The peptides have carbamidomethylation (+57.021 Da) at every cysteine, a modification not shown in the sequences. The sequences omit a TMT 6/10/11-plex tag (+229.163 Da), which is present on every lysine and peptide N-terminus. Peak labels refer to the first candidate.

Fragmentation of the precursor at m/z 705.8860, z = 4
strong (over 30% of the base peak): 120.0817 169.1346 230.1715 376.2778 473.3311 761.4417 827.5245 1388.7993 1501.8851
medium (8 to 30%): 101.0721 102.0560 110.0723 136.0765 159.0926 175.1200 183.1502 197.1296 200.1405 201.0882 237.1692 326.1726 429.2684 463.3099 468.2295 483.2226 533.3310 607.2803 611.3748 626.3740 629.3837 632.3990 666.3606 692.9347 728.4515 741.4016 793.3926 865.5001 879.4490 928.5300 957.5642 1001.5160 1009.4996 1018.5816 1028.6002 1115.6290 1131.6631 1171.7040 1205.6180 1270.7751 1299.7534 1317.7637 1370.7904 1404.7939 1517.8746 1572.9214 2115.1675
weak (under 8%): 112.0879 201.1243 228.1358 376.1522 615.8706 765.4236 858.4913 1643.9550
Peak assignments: [(376.2778, "y1+"), (463.3099, "y2+"), (626.3740, "y3+"), (741.4016, "y4+"), (1001.5160, "y6+"), (429.2684, "b2+"), (629.3837, "b4+"), (728.4515, "b5+"), (827.5245, "b6+"), (611.3748, "b4-H2O+"), (326.1726, "int(PLD)"), (376.1522, "int(PYD)"), (468.2295, "int(PPLC)"), (101.0721, "Q immonium"), (136.0765, "Y immonium"), (230.1715, "intact tag")]
Shortlist:
1. AQISVVPPLCPLDISPYDYSK 0.90
Modified residues: only the fixed ones
Formula: C124[13C]8H208N26[15N]2O37S
Monoisotopic mass: 2819.5185 Da
Intensity explained: 27%
Bond coverage: 9 of 20
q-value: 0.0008
Source protein: Patatin-like phospholipase (H16_B1090, Q0K293)
Species: Cupriavidus necator
Measured neutral mass: 2819.515 Da
Residues whose order the peaks leave open: A1-Q2, I3-S4, P7-S15, P16-Y17

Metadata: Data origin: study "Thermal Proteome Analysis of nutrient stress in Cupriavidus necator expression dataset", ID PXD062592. Organism(s): Cupriavidus necator H16. Experimental condition: strain: H16; material: cells. Digestion protease: trypsin. Measured on Q Exactive. The peak lists were processed by MaxQuant, which moves fragments of known charge to their 1+ m/z.